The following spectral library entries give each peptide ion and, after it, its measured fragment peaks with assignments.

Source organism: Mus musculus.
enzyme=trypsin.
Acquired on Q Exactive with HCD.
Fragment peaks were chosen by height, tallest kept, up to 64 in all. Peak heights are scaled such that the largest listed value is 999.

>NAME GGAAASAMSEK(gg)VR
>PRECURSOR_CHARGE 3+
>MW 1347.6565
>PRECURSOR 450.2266
m/z  RA  assignment
101.071  99  int. GA-CO
102.055  68  imm. E
104.053  387  imm. M
110.071  49
113.071  38
115.050  281  b2
115.087  219  int. AA-CO
120.081  61
127.087  59
129.066  103  int. GA
129.102  79
131.081  175  int. AS-CO
136.076  72
141.066  363  int. AS-H2O
143.082  281  int. AA
143.118  47
147.113  45
155.081  40
159.076  211  int. AS
169.097  39
175.090  57
175.119  234  y1
186.087  542  b3
200.103  39  int. GAA
212.103  332  int. AAS-H2O
229.130  111  a4
230.113  184  int. AAS
257.125  141  b4
274.187  162  y2
283.139  167
285.155  46
290.116  51  int. SAM
300.166  36  a5
301.150  53  int. AAAS
314.182  37  y4-H2O(2+)
326.144  35
328.162  38  b5
338.184  39
366.701  68  y5(2+)
372.187  39  int. EK(gg)
397.185  64  b6-H2O
423.210  39
432.226  156  y6(2+)
458.735  39  y7-H2O(2+)
459.226  49  y7-NH3(2+)
467.742  58  y7(2+)
468.226  52
502.254  42  y8-H2O(2+)
503.259  211
511.259  104  y8(2+)
516.325  228  y3
537.770  54  y9-H2O(2+)
546.777  66  y9(2+)
645.368  260  y4
651.353  36
714.383  48  y5-H2O
732.400  999  y5
863.440  408  y6
908.453  54
934.479  199  y7
935.471  62
1005.507  37
1021.514  109  y8
1022.499  49
//
Probability: 99%